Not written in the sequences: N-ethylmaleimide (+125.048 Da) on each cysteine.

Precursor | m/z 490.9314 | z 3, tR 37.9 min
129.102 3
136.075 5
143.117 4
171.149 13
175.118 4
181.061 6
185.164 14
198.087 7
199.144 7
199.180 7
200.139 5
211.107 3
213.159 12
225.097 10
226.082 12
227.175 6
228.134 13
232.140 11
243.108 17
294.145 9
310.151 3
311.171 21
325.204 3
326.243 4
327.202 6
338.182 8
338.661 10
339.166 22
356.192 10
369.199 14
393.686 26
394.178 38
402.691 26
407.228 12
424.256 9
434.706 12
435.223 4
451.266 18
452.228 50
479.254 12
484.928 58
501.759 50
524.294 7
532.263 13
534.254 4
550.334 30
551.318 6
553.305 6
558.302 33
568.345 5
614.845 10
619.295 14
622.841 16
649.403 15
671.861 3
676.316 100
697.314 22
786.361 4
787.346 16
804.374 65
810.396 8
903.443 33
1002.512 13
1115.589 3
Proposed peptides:
  QNIIVVQGSYHGR	99%
Mods: none | Elemental formula: C64H103N21O19 | Share of listed intensity explained: 83% | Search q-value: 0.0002 | Neutral mass: 1469.772 Da | Order taken from the database: none
Peak labels:
- 136.08: Imm-Y
- 171.15: internal-VV-CO
- 175.12: y1
- 185.16: internal-IV-CO
- 199.14: internal-VV
- 199.18: internal-II-CO
- 200.14: internal-NI-CO
- 213.16: internal-IV
- 225.10: b2-H2O
- 226.08: b2-NH3
- 227.18: internal-II
- 228.13: internal-NI
- 232.14: y2
- 243.11: b2
- 310.15: y5++
- 326.24: internal-IIV
- 327.20: internal-VVQ
- 338.18: b3-H2O
- 338.66: y6++
- 339.17: b3-NH3
- 356.19: b3
- 369.20: y3
- 393.69: y7-H2O++
- 394.18: y7-NH3++
- 402.69: y7++
- 451.27: b4-H2O
- 452.23: y8++
- 484.93: parent-H2O+++
- 501.76: y9++
- 532.26: y4
- 550.33: b5-H2O
- 551.32: b5-NH3
- 558.30: y10++
- 568.35: b5
- 614.85: y11++
- 619.30: y5
- 649.40: b6-H2O
- 671.86: y12++
- 676.32: y6
- 786.36: y7-H2O
- 787.35: y7-NH3
- 804.37: y7
- 903.44: y8
- 1002.51: y9
- 1115.59: y10

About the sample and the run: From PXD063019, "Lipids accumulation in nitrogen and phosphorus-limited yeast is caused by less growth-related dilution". Species in the dataset: Yarrowia lipolytica and Rhodotorula toruloides. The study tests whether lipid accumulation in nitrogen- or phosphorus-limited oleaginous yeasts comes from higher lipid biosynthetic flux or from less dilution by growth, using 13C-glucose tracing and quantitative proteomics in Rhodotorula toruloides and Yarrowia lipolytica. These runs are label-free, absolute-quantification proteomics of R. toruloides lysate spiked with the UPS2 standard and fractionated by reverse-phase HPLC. Conditions of this sample: strain: IFO0880; material: cells; method: label-free data-dependent acquisition, Orbitrap Fusion Lumos. Digestion enzyme: trypsin. For these spectra the fragmentation method was HCD.